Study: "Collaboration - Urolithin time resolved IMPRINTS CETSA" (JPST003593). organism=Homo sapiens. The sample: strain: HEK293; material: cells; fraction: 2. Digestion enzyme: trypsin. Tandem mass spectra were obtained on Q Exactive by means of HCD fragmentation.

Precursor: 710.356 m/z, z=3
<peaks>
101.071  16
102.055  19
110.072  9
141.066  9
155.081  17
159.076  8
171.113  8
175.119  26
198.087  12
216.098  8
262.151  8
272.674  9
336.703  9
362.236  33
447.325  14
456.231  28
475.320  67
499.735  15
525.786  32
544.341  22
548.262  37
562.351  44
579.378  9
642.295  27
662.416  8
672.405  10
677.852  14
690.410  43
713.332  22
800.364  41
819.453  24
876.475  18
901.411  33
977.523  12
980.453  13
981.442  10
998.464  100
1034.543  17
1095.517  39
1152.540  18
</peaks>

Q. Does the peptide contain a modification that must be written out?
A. Yes, this peptide has a TMTpro tag on the N-terminus.

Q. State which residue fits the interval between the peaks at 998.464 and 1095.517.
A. The spacing of 97.053 matches proline (P), whose residue mass is 97.053.

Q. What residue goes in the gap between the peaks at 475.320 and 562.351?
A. The difference is 87.031, which corresponds to serine (S), residue mass 87.032.

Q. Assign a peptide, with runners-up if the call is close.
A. [TMTpro]-GLSQEGTGPPTSAGEGHSR, 99%

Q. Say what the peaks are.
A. y10 = 998.464 | b2 = 475.320 | b3 = 562.351 | b4 = 690.410 | y8 = 800.364 | y11 = 1095.517 | y11²⁺ = 548.262 | b1 = 362.236 | y9 = 901.411 | y4 = 456.231 | y6 = 642.295 | y1 = 175.119 | b5 = 819.453 | b3-H2O = 544.341 | y7 = 713.332 | imm. E = 102.055 | b6 = 876.475 | y12 = 1152.540 | internal GP = 155.081 | b8 = 1034.543 | imm. Q = 101.071 | y10²⁺ = 499.735 | a2 = 447.325 | y10-H2O = 980.453 | internal SQ-H2O = 198.087 | b7 = 977.523 | y10-NH3 = 981.442 | b4-H2O = 672.405 | internal GT-H2O = 141.066 | imm. H = 110.072 | a4 = 662.416 | internal SQ = 216.098 | y2 = 262.151 | internal GT = 159.076

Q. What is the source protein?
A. E3 ubiquitin-protein ligase RNF213 (RNF213, Q63HN8), residues 215 to 233.

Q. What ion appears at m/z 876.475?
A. m/z 876.475: b6, the first 6 residues (GLSQEG), charge 1+.

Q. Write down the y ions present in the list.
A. y1, y2, y4, y6, y7, y8, y9, y10, y11 and y12.

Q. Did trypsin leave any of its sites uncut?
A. The peptide contains none.